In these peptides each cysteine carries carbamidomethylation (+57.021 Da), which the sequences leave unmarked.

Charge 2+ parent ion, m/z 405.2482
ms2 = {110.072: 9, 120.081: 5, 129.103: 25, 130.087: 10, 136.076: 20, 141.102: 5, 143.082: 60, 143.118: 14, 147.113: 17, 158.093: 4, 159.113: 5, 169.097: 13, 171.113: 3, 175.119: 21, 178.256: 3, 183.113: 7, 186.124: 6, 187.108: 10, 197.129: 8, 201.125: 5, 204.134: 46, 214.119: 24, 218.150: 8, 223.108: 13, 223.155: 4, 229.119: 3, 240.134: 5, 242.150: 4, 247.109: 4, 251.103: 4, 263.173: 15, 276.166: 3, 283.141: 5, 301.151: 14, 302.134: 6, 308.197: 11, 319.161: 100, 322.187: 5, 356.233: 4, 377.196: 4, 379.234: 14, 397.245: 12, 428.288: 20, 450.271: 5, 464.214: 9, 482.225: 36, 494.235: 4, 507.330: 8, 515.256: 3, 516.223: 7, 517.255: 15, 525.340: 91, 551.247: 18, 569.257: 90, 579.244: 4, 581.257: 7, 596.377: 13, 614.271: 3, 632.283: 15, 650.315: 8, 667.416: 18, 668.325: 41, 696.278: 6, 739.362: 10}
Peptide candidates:
* AAAAPPIAK [99%]
Calculated mass: 808.4807 Da; Share of listed intensity explained: 35%; Observed mass: 808.482 Da; Specificity: one end was not made by the enzyme; Residues the ladder does not order: P6-I7
Annotation:
  147.113 y1
  218.150 y2
  428.288 y4
  525.340 y5
  263.173 y5(2+)
  596.377 y6
  667.416 y7
  143.082 b2
  214.119 b3
  129.103 y1-18
  130.087 y1-17
  201.125 y2-17
  186.124 a3
  240.134 internal-AAP
  308.197 internal-PPI
  379.234 internal-APPI

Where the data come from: The specimen is from Moorella thermoacetica ATCC 39073. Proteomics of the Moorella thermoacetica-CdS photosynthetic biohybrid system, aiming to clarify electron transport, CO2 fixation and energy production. Sample details: strain: ATCC 39073. Peptides were generated by digestion with trypsin. Acquisition: HCD on Orbitrap Fusion Lumos.